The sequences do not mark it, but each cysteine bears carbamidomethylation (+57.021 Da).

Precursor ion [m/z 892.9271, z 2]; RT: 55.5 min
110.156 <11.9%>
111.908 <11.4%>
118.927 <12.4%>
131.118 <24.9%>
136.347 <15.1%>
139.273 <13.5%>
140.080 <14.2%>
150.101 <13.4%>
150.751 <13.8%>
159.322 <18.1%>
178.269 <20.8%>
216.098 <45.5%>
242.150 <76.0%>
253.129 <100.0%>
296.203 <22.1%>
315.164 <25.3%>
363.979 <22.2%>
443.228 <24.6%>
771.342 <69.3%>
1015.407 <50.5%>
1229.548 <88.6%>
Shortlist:
- IQSQVTIEDGFENAPH (90%)
Modifications: none
Monoisotopic mass: 1783.8377 Da
Share of listed intensity explained: 66%
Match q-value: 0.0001
Specificity: one end was not made by the enzyme
Matched peaks: [(216.098, "int(QS)"), (242.150, "b2"), (253.129, "y2"), (315.164, "int(SQV)"), (771.342, "y7"), (1015.407, "y9"), (1229.548, "y11")]

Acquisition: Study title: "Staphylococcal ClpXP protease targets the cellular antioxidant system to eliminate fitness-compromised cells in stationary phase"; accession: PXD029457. Sample source (organism): Staphylococcus aureus. Peptides were generated by digestion with trypsin. Run on Orbitrap Fusion Lumos.